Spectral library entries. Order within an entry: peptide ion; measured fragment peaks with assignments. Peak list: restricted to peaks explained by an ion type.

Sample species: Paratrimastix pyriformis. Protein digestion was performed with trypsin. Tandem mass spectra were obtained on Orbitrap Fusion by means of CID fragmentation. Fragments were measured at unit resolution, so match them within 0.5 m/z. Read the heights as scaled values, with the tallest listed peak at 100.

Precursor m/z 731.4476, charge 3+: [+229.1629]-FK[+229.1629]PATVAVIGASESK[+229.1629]
376.3 8 y1
463.2 28 y2
551.9 7 b6++
587.4 48 b7++
592.3 20 y3
637.0 100 b8++
679.4 24 y4
693.5 79 b9++
722.0 54 b10++
750.3 14 y5
757.5 27 b11++
791.9 10 b12-H2O++
801.0 20 b12++
807.4 49 y6
808.4 8 y6 M+1
856.5 14 b13-H2O++
865.6 16 b13++
908.8 12 y14++ or b14++
920.6 17 y7
1019.8 6 y8
Confidence: 0.99

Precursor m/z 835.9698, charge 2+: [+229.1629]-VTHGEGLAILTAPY
279.2 37 y2
350.2 9 y3
497.7 35 b8++
554.3 80 b9++
567.3 5 b3
610.8 100 b10++
661.4 32 b11++
696.9 38 b12++
827.1 15 parent-H2O++
923.5 6 b7
994.7 12 b8
1107.8 29 b9
1220.8 20 b10
1303.8 5 b11-H2O
1321.9 13 b11
1374.9 21 b12-H2O
1392.9 50 b12
1394.0 5 b12 M+1
Confidence: 0.99